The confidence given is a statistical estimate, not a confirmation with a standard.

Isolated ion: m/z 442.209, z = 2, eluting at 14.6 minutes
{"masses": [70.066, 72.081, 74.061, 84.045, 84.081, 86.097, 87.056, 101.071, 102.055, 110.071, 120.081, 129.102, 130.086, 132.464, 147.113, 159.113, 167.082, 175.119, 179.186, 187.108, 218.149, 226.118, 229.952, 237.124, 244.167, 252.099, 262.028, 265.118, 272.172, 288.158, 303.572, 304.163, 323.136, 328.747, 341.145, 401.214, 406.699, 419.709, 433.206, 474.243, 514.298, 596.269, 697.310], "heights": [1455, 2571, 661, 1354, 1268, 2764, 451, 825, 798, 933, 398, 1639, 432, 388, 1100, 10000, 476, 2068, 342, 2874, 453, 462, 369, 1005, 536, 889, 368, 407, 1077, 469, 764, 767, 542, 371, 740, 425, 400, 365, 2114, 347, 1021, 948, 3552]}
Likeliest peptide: SVTYEER, strong
Elemental formula: C37H58N10O15 | Intensity explained: 58% | Bond coverage: 5 of 6 | Protein match: Ectonucleotide pyrophosphatase/phosphodiesterase family member 3 (ENPP3, P15396) | Stretches of unproven order: S1-V2
Matched peaks: y1 175.119; y2 304.163; y3 433.206; y4 596.269; y5 697.310; b2 187.108; b3 288.158; a2 159.113; internal TY-28 237.124; internal TY 265.118; imm. V 72.081; imm. T 74.061; imm. E-18 84.045; imm. E 102.055

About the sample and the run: Sample species: Bos taurus. The sample: strain: German Holstein; material: kidney cortex and medulla; medium: total mixed ration, 15% crude protein. Proteins were subjected to digestion with trypsin. Instrument of acquisition: Q Exactive HF.